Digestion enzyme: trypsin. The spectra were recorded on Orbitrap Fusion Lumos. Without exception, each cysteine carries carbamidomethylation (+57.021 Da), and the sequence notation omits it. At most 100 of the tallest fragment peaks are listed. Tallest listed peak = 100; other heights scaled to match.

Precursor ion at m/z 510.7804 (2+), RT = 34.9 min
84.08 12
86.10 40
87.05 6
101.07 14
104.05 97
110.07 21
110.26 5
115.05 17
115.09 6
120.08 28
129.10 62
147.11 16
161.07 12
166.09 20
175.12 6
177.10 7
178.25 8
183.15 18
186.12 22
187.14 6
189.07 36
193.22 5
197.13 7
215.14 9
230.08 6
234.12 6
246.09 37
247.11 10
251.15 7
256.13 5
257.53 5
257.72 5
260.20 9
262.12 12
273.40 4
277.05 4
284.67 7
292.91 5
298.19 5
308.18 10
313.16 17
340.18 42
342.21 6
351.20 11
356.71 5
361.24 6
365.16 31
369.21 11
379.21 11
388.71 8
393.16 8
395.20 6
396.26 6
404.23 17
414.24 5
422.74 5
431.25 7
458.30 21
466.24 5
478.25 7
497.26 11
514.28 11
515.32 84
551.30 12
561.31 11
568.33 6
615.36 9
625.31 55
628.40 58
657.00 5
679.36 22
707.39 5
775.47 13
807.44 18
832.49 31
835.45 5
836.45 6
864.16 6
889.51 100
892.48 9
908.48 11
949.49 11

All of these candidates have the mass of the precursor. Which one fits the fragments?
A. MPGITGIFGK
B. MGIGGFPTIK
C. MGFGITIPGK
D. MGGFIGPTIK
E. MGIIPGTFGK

D, peptide MGGFIGPTIK.

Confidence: firm
Fragment ions: 84.08 -> immonium K-17 | 86.10 -> immonium L/I | 87.05 -> int GG-28 | 104.05 -> immonium M | 115.05 -> int GG | 120.08 -> immonium F | 129.10 -> y1-18 | 147.11 -> y1 | 161.07 -> a2 | 187.14 -> int TI-28 | 189.07 -> b2 | 197.13 -> int TI-18 | 215.14 -> int TI | 246.09 -> b3 | 256.13 -> int GPT | 260.20 -> y2 | 262.12 -> int GGF | 361.24 -> y3 | 365.16 -> a4 | 369.21 -> int IGPT | 393.16 -> b4 | 458.30 -> y4 | 515.32 -> y5 | 628.40 -> y6 | 775.47 -> y7 | 832.49 -> y8 | 889.51 -> y9